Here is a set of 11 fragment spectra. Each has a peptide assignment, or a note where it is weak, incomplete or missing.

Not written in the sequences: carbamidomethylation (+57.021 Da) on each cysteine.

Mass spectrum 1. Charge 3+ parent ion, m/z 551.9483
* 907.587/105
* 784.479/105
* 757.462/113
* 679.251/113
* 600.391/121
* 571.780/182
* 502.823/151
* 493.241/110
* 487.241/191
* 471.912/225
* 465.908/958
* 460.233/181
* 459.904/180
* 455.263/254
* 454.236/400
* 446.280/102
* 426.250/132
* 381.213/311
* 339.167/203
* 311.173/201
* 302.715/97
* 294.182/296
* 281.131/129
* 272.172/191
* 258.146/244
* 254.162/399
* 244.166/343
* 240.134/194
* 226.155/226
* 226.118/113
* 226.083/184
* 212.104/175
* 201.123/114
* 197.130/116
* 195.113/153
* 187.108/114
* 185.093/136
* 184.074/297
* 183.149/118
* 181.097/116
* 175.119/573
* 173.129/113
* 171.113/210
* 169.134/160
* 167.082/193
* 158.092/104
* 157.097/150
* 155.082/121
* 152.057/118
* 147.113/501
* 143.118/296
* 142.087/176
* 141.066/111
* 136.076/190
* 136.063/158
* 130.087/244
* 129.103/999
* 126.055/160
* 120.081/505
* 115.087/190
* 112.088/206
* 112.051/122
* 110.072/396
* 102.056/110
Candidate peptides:
1) RSSQAS[Phospho]ISPTIASIR [15%]
2) RSSQASIS[Phospho]PTIASIR [15%]
3) RSS[Phospho]QASISPTIASIR [15%]
4) RS[Phospho]SQASISPTIASIR [10%]
Measured neutral mass: 1652.823 Da
Peak annotations, assuming the first: 112.088 = immonium R-17; 158.092 = y1-17; 175.119 = y1; 446.280 = y4; 679.251 = b6-18; 757.462 = y7

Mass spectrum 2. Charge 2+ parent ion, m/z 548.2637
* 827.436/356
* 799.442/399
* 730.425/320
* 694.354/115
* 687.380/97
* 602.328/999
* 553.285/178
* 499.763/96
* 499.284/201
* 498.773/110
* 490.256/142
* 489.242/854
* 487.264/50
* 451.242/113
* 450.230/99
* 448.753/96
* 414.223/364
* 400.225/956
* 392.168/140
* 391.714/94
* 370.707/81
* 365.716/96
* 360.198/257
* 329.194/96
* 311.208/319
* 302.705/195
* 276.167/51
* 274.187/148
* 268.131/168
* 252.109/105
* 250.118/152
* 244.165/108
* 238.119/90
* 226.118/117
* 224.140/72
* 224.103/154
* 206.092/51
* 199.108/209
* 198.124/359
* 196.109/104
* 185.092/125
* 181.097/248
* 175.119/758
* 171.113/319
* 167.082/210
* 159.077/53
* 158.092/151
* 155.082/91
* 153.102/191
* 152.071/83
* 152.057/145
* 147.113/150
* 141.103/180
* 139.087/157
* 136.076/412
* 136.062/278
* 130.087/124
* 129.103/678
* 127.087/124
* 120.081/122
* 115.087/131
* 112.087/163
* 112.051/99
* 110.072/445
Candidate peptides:
1) TPS[Phospho]KLENAR [99%]
Modified residues: phosphorylation on S3
Chemical formula: C42H75N14O18P
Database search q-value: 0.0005
Protein's organism: Neurospora crassa
Measured neutral mass: 1094.513 Da
Peak annotations: 112.087 = immonium R-17; 158.092 = y1-17; 171.113 = a2; 175.119 = y1; 181.097 = b2-18; 199.108 = b2; 268.131 = b3-98; 360.198 = y3; 365.716 = y6^2; 400.225 = y7-98^2; 448.753 = y8-98^2; 489.242 = y4; 499.284 = precursor-98^2; 602.328 = y5; 730.425 = y6; 799.442 = y7-98

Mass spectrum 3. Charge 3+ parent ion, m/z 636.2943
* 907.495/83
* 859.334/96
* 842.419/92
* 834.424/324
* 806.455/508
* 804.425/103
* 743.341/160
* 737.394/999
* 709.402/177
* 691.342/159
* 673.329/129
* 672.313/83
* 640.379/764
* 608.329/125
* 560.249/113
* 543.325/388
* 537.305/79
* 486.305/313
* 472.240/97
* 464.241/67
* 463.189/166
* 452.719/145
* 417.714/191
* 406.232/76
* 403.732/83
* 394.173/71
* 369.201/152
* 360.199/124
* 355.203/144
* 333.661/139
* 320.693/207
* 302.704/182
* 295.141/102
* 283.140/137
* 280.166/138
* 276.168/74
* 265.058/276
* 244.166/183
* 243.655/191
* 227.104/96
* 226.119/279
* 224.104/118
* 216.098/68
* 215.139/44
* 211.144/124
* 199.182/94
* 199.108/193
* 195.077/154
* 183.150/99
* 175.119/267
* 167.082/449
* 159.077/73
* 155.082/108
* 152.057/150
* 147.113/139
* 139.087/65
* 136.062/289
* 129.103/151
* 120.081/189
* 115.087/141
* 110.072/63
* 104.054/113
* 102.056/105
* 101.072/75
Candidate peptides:
1) EGPQS[Phospho]PLLTPS[Phospho]PGPLTR [90%]
2) EGPQSPLLT[Phospho]PS[Phospho]PGPLTR [5%]
Modified residues: phosphorylation on S5 and phosphorylation on S11
Chemical formula: C77H129N21O31P2
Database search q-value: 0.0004
Protein's organism: Neurospora crassa
Measured neutral mass: 1905.861 Da
Peak annotations, assuming the first: 101.072 = immonium Q; 102.056 = a1; 159.077 = a2; 175.119 = y1; 243.655 = y4^2; 276.168 = y2; 283.140 = GPQ internal; 320.693 = y6^2; 355.203 = y7-98^2; 394.173 = b4-18; 403.732 = y8-98^2; 452.719 = y8^2; 486.305 = y4; 543.325 = y5; 640.379 = y6; 691.342 = b7-98; 709.402 = y7-98; 804.425 = b8-98; 806.455 = y8-98; 907.495 = y9-98

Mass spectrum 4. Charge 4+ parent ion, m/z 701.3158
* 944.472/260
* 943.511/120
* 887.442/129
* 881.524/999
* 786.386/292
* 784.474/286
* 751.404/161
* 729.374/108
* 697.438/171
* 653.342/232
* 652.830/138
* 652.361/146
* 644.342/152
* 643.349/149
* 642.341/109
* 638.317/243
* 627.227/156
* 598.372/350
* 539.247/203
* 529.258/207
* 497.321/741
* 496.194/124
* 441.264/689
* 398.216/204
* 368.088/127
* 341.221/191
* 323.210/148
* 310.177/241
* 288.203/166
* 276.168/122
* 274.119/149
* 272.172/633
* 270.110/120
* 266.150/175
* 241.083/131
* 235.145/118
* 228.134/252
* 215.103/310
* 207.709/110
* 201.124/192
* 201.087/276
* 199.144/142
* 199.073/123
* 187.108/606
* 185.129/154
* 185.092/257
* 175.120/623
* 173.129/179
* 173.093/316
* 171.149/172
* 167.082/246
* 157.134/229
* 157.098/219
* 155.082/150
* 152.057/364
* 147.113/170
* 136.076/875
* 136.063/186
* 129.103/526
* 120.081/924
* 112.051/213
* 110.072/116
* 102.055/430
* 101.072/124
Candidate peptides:
1) AES[Phospho]PSDRS[Phospho]PDSEYVGALPSVTPPKR [50%]
2) AES[Phospho]PSDRSPDS[Phospho]EYVGALPSVTPPKR [15%]
3) AES[Phospho]PSDRSPDSEY[Phospho]VGALPSVTPPKR [10%]
4) AES[Phospho]PS[Phospho]DRSPDSEYVGALPSVTPPKR [10%]
Protein's organism: Neurospora crassa
Measured neutral mass: 2801.234 Da
Peak annotations, assuming the first: 102.055 = immonium E; 136.076 = immonium Y; 173.093 = a2; 175.120 = y1; 201.087 = b2; 228.134 = VGA internal; 270.110 = b3-98; 323.210 = PPK internal; 341.221 = VGAL internal; 368.088 = b3; 441.264 = y8^2; 497.321 = y4; 598.372 = y5; 697.438 = y6; 784.474 = y7; 881.524 = y8

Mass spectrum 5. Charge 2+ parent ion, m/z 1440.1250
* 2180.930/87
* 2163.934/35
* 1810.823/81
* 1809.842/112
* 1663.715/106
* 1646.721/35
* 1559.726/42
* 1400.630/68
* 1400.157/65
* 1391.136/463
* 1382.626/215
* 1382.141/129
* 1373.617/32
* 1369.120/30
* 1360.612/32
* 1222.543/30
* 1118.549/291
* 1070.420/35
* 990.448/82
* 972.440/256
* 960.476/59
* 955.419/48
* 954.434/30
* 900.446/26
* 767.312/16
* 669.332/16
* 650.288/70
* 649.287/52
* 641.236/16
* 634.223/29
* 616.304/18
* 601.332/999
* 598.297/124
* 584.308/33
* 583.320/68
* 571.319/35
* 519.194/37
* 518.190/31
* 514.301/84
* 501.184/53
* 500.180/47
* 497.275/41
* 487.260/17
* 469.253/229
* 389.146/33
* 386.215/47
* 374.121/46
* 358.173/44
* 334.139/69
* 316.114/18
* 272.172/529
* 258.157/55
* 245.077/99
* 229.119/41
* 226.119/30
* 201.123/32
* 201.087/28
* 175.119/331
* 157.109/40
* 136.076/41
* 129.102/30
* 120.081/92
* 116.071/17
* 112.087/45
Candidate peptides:
1) RTQT[Phospho]EATSDSYPGTADASPFDSPLER [75%]
2) RTQTEATS[Phospho]DSYPGTADASPFDSPLER [5%]
3) RTQTEAT[Phospho]SDSYPGTADASPFDSPLER [5%]
Protein's organism: Neurospora crassa
Measured neutral mass: 2878.235 Da
Peak annotations, assuming the first: 112.087 = immonium R-17; 120.081 = immonium F; 136.076 = immonium Y; 157.109 = y1-18; 175.119 = y1; 201.087 = EA internal; 258.157 = b2; 386.215 = b3; 469.253 = b4-98; 497.275 = y4-17; 514.301 = y4; 583.320 = y5-18; 584.308 = y5-17; 598.297 = b5-98; 601.332 = y5; 669.332 = b6-98; 767.312 = b6; 954.434 = y18-17^2; 960.476 = y8; 972.440 = b9-98; 1070.420 = b9; 1118.549 = y10; 1222.543 = b11-98; 1391.136 = precursor-98^2; 1559.726 = y15; 1663.715 = b16-98; 1809.842 = y17; 2180.930 = b21-98

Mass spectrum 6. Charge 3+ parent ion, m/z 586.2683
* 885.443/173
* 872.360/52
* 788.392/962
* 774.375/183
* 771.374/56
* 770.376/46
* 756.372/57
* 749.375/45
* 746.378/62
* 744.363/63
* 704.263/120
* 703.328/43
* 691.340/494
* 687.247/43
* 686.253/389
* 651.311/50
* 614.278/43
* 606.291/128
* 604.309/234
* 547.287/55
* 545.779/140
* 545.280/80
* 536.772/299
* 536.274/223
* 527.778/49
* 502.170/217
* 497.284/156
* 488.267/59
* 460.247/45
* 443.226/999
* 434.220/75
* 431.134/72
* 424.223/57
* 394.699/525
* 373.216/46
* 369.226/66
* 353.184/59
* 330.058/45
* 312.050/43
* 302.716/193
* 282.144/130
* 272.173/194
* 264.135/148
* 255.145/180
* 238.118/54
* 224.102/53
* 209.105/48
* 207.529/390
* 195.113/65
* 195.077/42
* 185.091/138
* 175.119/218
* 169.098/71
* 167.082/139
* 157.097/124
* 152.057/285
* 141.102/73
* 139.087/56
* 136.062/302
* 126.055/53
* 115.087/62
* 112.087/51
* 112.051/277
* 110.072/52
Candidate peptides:
1) APS[Phospho]PSPSPAPPSGSSTPR [50%]
2) APSPS[Phospho]PSPAPPSGSSTPR [35%]
3) APSPSPS[Phospho]PAPPSGSSTPR [15%]
Protein's organism: Neurospora crassa
Measured neutral mass: 1755.783 Da
Peak annotations, assuming the first: 112.087 = immonium R-17; 141.102 = a2; 157.097 = PS-28 internal; 167.082 = PS-18 internal; 169.098 = b2; 175.119 = y1; 185.091 = PS internal; 195.113 = PP internal; 238.118 = b3-98; 255.145 = y2-17; 264.135 = PSP-18 internal; 272.173 = y2; 282.144 = PSP internal; 353.184 = PSPA internal; 373.216 = y3; 394.699 = y8^2; 434.220 = y9-18^2; 443.226 = y9^2; 460.247 = y4; 502.170 = b5-18; 547.287 = y5; 604.309 = y6; 606.291 = b7-98; 686.253 = b7-18; 691.340 = y7; 704.263 = b7; 770.376 = y8-18; 771.374 = y8-17; 774.375 = b9-98; 788.392 = y8; 872.360 = b9; 885.443 = y9

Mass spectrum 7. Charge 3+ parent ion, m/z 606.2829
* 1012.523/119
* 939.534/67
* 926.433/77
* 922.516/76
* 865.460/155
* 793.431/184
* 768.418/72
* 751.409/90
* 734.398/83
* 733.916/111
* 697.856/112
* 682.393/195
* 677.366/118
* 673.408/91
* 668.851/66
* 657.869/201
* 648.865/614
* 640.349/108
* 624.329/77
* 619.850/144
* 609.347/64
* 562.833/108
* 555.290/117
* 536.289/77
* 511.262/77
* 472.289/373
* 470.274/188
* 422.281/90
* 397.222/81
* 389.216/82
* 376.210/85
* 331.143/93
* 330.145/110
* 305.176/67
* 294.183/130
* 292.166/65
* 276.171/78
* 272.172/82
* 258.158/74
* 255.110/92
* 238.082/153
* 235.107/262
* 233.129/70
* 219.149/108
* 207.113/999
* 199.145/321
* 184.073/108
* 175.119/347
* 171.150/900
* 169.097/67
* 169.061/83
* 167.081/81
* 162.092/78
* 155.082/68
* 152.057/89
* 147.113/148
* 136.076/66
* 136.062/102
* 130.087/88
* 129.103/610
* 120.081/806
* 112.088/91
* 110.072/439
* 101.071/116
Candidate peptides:
1) RTS[Phospho]LDQQDPSHPSLR [80%]
2) RT[Phospho]SLDQQDPSHPSLR [10%]
Protein's organism: Neurospora crassa
Measured neutral mass: 1815.827 Da
Peak annotations, assuming the first: 101.071 = immonium Q; 110.072 = immonium H; 112.088 = immonium R-17; 175.119 = y1; 258.158 = b2; 305.176 = y5^2; 397.222 = y7^2; 472.289 = y4; 555.290 = b5-98; 609.347 = y5; 793.431 = y7; 926.433 = b8-98

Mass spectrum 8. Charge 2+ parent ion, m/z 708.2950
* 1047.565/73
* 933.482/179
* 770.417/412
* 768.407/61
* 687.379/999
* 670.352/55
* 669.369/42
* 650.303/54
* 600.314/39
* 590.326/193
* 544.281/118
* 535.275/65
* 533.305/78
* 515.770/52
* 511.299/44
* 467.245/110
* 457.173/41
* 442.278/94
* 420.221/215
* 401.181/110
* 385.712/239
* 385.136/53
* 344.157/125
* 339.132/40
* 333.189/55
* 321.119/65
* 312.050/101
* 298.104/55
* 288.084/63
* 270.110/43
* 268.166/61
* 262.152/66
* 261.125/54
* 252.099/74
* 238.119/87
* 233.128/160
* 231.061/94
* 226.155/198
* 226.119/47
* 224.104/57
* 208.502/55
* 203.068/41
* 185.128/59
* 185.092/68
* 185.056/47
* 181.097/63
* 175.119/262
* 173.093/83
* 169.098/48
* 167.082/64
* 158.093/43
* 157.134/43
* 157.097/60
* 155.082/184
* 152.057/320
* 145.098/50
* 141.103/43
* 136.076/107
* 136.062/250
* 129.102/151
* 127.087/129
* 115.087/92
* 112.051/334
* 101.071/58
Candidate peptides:
1) DDGPYT[Phospho]PGLSASR [99%]
Modified residues: phosphorylation on T6
Chemical formula: C56H87N16O25P
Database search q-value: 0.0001
Protein's organism: Neurospora crassa
Measured neutral mass: 1414.575 Da
Peak annotations: 127.087 = GP-28 internal; 136.076 = immonium Y; 155.082 = GP internal; 158.093 = y1-17; 175.119 = y1; 203.068 = a2; 231.061 = b2; 233.128 = PY-28 internal; 261.125 = PY internal; 262.152 = y2; 268.166 = PGL internal; 270.110 = DGP internal; 288.084 = b3; 333.189 = y3; 385.136 = b4; 385.712 = y8-98^2; 420.221 = y4; 467.245 = y9-98^2; 515.770 = y10-98^2; 533.305 = y5; 544.281 = y11-98^2; 590.326 = y6; 669.369 = y7-18; 670.352 = y7-17; 687.379 = y7; 770.417 = y8-98; 933.482 = y9-98

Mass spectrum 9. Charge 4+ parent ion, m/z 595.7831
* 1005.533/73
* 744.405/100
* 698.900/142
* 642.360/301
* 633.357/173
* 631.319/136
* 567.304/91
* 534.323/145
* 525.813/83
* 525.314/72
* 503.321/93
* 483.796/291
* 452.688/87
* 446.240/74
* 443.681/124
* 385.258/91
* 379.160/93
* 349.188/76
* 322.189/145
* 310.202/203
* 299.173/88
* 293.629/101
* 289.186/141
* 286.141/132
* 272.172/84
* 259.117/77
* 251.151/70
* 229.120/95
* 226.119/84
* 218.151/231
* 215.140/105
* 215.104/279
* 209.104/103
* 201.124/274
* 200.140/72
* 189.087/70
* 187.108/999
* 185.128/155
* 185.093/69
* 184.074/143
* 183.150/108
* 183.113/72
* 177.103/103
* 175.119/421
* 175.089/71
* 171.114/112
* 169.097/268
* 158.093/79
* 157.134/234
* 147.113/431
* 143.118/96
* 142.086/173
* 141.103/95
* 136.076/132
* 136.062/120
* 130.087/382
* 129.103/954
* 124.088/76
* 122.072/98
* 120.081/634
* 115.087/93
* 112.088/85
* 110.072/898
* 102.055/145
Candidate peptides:
1) HAGHGGS[Phospho]GGGEISETPLSQRPLR [90%]
Modified residues: phosphorylation on S7
Chemical formula: C95H155N34O36P
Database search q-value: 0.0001
Protein's organism: Neurospora crassa
Measured neutral mass: 2379.103 Da
Peak annotations: 102.055 = immonium E; 110.072 = immonium H; 112.088 = immonium R-17; 158.093 = y1-17; 175.119 = y1; 209.104 = b2; 259.117 = b6^2; 293.629 = b7-98^2; 379.160 = b10-98^2; 385.258 = y3; 443.681 = b11-98^2; 483.796 = y8^2; 525.314 = y9-18^2; 525.813 = y9-17^2; 534.323 = y9^2; 633.357 = y11-18^2; 642.360 = y11^2; 698.900 = y12^2

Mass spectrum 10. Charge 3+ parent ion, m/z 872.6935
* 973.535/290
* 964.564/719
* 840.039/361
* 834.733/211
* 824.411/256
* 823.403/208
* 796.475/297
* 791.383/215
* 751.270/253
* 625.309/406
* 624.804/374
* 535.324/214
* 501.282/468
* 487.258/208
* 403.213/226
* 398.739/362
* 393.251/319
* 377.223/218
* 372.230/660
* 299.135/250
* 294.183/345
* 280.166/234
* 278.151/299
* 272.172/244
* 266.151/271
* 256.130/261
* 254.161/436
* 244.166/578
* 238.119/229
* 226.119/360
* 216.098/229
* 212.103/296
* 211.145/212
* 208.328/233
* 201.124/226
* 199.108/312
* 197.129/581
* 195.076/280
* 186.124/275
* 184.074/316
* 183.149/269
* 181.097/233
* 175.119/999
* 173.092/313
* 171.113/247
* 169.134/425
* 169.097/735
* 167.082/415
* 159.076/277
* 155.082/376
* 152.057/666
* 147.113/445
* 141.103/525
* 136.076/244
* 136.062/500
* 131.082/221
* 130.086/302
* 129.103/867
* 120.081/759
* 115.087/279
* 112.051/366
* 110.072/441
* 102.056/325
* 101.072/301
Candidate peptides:
1) SAS[Phospho]AEVRDSDADDEDDDLPTTRR [30%]
2) SASAEVRDS[Phospho]DADDEDDDLPTTRR [20%]
3) S[Phospho]ASAEVRDSDADDEDDDLPTTRR [10%]
Measured neutral mass: 2615.059 Da
Peak annotations, assuming the first: 102.056 = immonium E; 131.082 = a2; 159.076 = b2; 175.119 = y1; 299.135 = b4-98; 372.230 = y6^2; 487.258 = y8^2; 840.039 = precursor-98^3

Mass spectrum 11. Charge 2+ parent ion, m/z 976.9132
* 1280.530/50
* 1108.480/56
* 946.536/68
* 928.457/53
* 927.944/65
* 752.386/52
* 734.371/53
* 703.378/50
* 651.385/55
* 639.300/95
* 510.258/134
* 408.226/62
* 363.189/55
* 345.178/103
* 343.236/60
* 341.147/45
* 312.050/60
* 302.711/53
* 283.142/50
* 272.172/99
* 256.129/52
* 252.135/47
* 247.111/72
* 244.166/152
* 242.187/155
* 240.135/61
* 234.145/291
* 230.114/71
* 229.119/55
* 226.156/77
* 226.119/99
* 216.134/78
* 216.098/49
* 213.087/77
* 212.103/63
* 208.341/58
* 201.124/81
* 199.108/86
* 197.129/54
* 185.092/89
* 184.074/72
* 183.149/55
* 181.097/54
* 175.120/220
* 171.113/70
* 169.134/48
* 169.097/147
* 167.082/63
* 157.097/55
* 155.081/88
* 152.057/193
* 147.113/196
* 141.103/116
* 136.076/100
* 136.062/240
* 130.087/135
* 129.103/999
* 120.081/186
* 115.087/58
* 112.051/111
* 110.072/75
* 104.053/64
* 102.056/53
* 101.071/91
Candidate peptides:
1) LKTTMGDGDS[Phospho]DIEFESK [95%]
Modified residues: phosphorylation on S10
Chemical formula: C78H126N19O35PS
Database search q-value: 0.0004
Protein's organism: Neurospora crassa
Measured neutral mass: 1951.812 Da
Peak annotations: 102.056 = immonium E; 104.053 = immonium M; 120.081 = immonium F; 129.103 = y1-18; 130.087 = y1-17; 147.113 = y1; 216.134 = y2-18; 234.145 = y2; 242.187 = b2; 343.236 = b3; 345.178 = y3-18; 363.189 = y3; 510.258 = y4; 639.300 = y5; 734.371 = y6-18; 752.386 = y6; 1108.480 = y10-98; 1280.530 = y12-98

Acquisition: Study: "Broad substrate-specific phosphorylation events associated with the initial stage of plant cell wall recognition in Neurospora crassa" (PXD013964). The sample under study is from Neurospora crassa. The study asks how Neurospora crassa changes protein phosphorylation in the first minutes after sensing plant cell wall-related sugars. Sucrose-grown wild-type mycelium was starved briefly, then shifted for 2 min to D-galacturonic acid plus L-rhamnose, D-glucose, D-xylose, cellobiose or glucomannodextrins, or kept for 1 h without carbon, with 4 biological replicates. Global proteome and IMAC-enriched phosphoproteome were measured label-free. Protease for the digest: trypsin. Mass spectrometer used: Q Exactive.